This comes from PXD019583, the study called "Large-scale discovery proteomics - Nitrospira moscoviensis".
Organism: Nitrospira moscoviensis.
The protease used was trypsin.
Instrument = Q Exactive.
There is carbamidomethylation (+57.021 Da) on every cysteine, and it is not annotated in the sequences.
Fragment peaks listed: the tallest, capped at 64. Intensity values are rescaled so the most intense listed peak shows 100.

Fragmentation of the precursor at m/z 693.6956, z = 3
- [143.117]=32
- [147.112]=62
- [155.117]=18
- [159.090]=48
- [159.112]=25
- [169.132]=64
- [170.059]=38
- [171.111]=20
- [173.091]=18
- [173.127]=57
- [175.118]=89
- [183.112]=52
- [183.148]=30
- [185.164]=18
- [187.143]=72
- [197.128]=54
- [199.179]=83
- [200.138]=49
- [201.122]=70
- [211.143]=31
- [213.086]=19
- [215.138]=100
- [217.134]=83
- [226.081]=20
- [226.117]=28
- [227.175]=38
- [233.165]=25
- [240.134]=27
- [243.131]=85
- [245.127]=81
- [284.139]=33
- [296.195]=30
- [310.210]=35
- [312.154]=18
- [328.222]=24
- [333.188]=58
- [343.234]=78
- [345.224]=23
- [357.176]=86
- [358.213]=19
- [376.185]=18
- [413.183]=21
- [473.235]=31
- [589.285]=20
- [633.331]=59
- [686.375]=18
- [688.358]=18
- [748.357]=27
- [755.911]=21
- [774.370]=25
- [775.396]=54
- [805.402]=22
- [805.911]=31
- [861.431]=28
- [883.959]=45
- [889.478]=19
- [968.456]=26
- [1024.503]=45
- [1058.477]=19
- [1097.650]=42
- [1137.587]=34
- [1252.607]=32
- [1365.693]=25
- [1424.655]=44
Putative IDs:
- LENIPFIDLYLDKGDGTR (confident, 99%)
Formula: C94H147N23O30
Calculated mass: 2078.0684 Da
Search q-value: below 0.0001
Protein match: Sulfate adenylyltransferase subunit 2 (cysD, A0A0K2G762)
Location: 193-210
Taxon: Nitrospira moscoviensis
Neutral mass: 2078.065 Da
Residues whose order the peaks leave open: L1-E2, P5-F6, K13-D15, G16-T17
Peak identities: y1 175.12 | a2 215.14 | b2 243.13 | y3 333.19 | b3 357.18 | IPF internal 358.21 | FID internal 376.19 | PFID internal 473.24 | y6 633.33 | y7 748.36 | y14^2+ 805.40 | y14^2+ isotope 805.91 | y8 861.43 | y9 1024.50 | y10 1137.59 | y11 1252.61 | y12 1365.69